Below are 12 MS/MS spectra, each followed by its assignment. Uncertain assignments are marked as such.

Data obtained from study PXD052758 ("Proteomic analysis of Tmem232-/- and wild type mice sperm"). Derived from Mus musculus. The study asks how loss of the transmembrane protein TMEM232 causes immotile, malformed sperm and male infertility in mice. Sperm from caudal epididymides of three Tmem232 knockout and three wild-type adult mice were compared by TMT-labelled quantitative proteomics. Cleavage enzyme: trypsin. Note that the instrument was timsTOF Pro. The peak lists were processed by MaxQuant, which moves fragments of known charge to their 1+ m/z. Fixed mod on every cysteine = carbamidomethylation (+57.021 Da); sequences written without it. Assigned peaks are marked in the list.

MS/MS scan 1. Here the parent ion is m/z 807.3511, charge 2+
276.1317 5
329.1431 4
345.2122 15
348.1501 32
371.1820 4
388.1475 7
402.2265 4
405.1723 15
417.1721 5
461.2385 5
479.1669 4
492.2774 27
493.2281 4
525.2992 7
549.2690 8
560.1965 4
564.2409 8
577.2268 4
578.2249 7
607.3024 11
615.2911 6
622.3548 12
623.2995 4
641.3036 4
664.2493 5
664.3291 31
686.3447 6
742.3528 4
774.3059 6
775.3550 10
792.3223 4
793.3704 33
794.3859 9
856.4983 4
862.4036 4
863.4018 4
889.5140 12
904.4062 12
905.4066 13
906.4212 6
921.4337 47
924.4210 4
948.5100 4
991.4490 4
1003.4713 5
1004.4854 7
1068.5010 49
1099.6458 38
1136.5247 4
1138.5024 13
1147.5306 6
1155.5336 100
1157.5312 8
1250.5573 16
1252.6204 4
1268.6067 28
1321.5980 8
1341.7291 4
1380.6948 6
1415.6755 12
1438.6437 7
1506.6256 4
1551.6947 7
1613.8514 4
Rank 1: unassigned

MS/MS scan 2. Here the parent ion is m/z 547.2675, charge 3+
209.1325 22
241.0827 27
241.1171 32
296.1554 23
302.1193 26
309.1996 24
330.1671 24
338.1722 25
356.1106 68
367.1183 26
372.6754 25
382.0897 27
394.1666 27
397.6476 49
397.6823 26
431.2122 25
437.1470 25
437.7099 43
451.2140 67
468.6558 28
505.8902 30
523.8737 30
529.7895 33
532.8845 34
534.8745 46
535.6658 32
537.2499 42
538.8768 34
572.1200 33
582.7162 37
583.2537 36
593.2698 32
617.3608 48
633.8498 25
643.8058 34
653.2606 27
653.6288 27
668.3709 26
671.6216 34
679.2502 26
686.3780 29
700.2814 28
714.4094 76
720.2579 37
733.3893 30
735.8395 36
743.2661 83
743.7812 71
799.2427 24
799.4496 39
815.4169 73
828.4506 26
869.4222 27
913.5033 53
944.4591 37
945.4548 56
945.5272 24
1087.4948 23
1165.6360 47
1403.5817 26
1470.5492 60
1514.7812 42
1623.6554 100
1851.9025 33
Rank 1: unknown

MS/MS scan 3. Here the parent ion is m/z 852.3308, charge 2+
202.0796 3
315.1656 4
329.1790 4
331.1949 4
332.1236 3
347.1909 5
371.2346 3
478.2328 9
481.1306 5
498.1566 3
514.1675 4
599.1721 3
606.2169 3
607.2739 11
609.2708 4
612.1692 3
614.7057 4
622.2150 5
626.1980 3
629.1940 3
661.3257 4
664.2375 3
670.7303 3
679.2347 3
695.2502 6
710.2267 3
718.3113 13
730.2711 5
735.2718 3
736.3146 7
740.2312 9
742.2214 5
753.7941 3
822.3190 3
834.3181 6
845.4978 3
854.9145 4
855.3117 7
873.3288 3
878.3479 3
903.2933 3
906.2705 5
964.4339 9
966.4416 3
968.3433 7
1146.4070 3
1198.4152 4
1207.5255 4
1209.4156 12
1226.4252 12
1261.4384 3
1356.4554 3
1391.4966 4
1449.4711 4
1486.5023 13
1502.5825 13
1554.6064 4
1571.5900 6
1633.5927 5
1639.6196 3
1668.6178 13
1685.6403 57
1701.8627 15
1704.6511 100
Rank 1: no peptide assigned

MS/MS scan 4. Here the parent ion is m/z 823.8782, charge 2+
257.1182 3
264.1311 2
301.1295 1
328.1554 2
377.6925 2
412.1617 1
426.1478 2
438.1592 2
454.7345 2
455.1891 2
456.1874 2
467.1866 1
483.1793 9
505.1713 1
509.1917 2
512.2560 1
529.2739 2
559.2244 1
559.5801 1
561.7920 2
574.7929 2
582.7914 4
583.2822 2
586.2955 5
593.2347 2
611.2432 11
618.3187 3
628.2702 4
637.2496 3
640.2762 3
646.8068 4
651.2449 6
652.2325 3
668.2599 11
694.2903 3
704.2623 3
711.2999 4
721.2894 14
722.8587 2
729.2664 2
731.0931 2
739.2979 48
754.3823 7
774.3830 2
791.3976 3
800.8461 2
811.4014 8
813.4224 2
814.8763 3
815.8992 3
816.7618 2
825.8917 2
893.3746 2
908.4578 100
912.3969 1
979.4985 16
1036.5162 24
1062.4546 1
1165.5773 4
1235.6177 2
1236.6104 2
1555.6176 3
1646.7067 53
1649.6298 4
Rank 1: no reliable match

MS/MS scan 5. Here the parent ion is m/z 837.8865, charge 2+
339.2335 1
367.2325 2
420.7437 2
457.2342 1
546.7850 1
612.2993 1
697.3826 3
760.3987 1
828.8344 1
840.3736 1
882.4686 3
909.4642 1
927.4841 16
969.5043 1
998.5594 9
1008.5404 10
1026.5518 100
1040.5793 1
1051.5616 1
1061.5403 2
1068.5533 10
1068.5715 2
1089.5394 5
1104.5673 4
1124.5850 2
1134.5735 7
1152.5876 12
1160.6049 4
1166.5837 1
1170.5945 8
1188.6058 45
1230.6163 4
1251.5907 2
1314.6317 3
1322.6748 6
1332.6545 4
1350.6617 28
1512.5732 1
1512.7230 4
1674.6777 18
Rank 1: not identified

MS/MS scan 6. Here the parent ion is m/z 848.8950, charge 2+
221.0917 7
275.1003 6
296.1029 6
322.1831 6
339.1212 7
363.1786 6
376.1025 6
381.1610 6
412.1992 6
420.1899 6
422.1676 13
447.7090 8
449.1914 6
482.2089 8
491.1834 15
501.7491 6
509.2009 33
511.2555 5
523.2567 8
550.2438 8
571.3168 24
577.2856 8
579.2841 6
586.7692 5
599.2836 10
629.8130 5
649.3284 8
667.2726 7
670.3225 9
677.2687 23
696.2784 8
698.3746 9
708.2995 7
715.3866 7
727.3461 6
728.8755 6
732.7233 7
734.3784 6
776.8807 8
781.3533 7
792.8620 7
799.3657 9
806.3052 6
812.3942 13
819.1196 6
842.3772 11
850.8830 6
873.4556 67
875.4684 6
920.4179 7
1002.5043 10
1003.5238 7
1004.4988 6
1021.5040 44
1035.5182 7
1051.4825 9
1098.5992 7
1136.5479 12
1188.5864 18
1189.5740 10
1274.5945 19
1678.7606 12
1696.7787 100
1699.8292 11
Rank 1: not identified

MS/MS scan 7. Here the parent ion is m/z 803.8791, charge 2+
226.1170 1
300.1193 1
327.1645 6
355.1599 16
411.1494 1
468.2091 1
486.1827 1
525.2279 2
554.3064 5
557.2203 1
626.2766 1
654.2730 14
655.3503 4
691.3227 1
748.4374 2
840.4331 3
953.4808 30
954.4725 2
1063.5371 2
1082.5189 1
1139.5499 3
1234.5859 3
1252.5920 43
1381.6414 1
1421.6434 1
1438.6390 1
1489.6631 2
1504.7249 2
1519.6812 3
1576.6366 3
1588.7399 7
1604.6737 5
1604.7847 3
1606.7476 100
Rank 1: unknown

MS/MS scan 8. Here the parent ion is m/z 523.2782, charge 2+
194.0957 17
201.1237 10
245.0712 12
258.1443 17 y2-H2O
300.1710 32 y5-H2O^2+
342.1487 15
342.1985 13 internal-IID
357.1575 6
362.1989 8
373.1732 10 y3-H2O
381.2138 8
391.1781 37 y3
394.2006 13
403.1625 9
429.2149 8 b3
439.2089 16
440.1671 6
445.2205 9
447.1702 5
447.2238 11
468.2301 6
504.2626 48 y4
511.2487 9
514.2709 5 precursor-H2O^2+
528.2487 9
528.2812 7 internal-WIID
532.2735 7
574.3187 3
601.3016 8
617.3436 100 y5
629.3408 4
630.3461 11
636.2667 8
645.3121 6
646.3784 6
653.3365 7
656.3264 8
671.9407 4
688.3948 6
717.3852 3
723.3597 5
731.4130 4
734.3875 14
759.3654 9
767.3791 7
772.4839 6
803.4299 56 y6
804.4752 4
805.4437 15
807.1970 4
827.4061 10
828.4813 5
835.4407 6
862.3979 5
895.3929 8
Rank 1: ELWIIDEK - 70%

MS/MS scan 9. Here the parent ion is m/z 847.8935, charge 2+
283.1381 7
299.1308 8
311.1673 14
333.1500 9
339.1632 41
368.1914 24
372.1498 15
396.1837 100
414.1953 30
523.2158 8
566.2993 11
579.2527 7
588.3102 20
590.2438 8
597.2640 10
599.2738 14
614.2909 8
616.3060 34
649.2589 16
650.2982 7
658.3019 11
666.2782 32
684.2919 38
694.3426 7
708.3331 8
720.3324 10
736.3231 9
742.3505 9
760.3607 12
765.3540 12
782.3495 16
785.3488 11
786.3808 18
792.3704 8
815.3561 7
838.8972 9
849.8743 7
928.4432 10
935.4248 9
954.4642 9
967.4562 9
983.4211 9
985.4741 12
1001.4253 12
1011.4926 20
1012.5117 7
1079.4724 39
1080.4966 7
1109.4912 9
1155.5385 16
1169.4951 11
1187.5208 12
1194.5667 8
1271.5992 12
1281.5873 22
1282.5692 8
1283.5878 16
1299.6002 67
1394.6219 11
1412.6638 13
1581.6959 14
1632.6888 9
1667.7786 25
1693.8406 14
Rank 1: unknown

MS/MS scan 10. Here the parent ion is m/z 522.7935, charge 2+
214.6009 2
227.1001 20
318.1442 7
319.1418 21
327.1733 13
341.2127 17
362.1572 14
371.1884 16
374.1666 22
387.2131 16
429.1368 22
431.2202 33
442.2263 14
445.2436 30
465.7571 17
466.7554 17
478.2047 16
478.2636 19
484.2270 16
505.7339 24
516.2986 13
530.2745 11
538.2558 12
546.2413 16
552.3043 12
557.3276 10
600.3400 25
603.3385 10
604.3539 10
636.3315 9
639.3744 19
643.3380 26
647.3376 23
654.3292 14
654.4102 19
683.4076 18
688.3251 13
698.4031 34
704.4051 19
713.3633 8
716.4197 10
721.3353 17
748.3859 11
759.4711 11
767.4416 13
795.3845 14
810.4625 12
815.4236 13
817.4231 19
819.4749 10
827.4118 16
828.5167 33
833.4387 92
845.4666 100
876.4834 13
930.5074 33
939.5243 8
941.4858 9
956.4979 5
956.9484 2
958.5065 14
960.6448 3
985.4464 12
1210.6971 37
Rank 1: no confident match

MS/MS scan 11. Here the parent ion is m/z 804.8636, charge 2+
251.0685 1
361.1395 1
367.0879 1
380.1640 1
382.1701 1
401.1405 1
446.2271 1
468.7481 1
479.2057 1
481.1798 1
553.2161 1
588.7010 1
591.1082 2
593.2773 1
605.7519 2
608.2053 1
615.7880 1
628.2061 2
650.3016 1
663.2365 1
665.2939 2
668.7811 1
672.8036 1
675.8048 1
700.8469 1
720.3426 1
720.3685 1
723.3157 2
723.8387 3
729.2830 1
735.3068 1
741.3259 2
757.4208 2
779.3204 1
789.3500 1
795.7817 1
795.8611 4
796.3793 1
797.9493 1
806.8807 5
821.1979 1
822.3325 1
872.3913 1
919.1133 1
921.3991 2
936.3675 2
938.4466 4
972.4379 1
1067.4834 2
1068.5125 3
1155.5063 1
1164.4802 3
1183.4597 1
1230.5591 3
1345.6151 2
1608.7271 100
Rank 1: no confident match

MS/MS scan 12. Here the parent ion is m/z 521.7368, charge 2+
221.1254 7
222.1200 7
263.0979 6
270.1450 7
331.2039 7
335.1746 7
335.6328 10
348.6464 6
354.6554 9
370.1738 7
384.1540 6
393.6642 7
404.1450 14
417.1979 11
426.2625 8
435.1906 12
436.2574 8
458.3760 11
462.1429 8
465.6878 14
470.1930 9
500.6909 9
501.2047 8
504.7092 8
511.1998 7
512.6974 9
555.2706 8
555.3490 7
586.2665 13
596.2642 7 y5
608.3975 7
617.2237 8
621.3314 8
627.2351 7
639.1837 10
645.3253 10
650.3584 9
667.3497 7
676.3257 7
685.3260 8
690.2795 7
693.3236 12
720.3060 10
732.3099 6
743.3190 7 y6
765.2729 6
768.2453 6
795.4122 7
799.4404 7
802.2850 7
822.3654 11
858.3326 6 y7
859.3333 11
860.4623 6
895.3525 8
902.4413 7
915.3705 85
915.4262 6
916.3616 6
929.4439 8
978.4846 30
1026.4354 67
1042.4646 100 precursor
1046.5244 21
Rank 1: LADFGTCMK - 65%